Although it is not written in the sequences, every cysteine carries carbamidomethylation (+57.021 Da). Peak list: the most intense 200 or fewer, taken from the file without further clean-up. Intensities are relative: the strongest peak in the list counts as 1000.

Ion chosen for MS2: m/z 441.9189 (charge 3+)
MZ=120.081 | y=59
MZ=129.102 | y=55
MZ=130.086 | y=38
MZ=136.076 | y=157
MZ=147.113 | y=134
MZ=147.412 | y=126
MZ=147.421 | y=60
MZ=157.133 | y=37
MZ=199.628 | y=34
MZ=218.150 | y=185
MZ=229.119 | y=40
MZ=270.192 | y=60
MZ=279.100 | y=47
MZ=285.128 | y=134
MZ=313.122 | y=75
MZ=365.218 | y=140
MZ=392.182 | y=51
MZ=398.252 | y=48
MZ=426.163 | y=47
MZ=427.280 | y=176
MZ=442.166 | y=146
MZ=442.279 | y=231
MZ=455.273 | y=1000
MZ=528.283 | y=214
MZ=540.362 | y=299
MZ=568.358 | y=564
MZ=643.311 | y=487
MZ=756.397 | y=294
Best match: RLQGLLDYFAK
ID confidence: near certain, 99%
Calculated mass: 1322.7347 Da; Precursor mass error: +0.2 ppm; Backbone bonds with an ion: 9 of 10; Observed mass: 1322.735 Da; Stretches of unproven order: R1-L2
Assignments:
m/z 147.113: y1
m/z 218.150: y2
m/z 365.218: y3
m/z 528.283: y4
m/z 643.311: y5
m/z 756.397: y6
m/z 270.192: b2
m/z 398.252: b3
m/z 199.628: b3^2
m/z 455.273: b4
m/z 568.358: b5
m/z 129.102: y1-18
m/z 130.086: y1-17
m/z 427.280: a4
m/z 540.362: a5
m/z 229.119: int. LD
m/z 279.100: int. DY
m/z 392.182: int. LDY
m/z 426.163: int. DYF
m/z 120.081: F immonium
m/z 136.076: Y immonium

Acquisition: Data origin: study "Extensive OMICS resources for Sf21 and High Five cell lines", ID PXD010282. The study covers Spodoptera frugiperda and Trichoplusia ni. The protease used was trypsin. Fragment m/z values are singly charged equivalents where a charge could be assigned, and as recorded otherwise.